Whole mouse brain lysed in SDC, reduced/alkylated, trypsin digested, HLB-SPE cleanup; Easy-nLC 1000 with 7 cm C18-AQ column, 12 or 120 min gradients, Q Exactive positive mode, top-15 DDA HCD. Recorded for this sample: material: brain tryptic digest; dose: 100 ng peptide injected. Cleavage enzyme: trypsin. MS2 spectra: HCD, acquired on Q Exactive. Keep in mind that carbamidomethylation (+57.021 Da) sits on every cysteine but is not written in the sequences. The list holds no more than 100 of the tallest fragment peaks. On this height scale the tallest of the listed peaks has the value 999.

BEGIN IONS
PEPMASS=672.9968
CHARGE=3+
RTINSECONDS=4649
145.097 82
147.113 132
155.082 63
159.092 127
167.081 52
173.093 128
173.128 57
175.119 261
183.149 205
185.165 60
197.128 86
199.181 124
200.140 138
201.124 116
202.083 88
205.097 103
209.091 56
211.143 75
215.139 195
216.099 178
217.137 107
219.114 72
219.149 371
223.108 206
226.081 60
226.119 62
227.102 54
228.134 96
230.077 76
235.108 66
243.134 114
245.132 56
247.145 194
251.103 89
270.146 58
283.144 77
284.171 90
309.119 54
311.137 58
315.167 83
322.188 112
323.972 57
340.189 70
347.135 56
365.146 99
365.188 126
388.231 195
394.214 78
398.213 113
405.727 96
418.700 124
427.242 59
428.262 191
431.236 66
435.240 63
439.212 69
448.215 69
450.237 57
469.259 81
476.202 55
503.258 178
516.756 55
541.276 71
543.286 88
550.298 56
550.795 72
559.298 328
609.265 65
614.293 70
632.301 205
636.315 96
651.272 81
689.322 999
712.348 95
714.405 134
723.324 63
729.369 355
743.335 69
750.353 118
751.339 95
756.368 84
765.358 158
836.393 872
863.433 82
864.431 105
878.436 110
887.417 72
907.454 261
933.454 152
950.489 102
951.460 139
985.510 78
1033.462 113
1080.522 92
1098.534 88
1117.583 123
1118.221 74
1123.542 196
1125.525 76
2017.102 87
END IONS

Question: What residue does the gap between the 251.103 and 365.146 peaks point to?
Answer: The gap comes to 114.043. The residue that fits is asparagine (N), residue mass 114.043.

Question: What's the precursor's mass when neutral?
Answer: It comes to 2015.969 Da, via (m/z − 1.00728) × 3.

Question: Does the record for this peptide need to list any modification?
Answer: No reportable modification.

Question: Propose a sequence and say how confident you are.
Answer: {"YSNIMISQFGFPYANHK": 0.99}

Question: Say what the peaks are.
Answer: 147.113 y1; 284.171 y2; 398.213 y3; 469.259 y4; 729.369 y6; 365.188 y6^2; 933.454 y8; 1080.522 y9; 251.103 b2; 365.146 b3; 609.265 b5; 712.348 y6-17; 347.135 b3-18; 1123.542 b10-18; 223.108 a2